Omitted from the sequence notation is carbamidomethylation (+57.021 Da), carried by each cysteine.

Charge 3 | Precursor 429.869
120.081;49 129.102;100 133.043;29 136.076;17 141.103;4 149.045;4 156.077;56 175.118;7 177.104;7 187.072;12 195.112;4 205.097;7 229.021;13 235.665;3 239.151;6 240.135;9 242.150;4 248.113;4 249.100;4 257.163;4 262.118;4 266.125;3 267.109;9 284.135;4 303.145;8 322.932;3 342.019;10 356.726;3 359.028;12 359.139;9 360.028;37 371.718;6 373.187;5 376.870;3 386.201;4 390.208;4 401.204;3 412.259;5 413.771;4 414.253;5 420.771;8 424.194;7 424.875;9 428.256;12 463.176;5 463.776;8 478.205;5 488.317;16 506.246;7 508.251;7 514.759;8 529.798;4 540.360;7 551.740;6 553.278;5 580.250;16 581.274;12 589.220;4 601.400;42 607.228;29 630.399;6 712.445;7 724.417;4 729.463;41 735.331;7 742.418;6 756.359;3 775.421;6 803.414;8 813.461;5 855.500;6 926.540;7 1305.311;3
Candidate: KGFGYKGSCFH
Match confidence: almost certain
Other candidates: none found
Modifications: only the fixed ones
Share of listed intensity explained: 32%
Bond coverage: 9 of 10
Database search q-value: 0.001
From protein: Peptidyl-prolyl cis-trans isomerase A (PPIA, P62937)
Residues: 44-54
Neutral mass: 1286.585 Da
Peptide ends: one end was not made by the enzyme
Residues whose order the peaks leave open: G7-S8
Matched peaks:
Imm-F 120.081
Imm-C(cam) 133.043
Imm-Y 136.076
y1 156.077
internal GFG 262.118
y2 303.145
b4-NH3 373.187
b4 390.208
precursor-NH3^3+ 424.194
y3 463.176
y8^2+ 478.205
y9^2+ 551.740
b5 553.278
y10^2+ 580.250
y5-H2O 589.220
y5 607.228
y6 735.331

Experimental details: Sample species: Homo sapiens. Sample conditions: material: frontal cortex; clinical group: Alzheimer's disease. The sample was digested using Lys-N. These are HCD spectra acquired on Orbitrap Eclipse.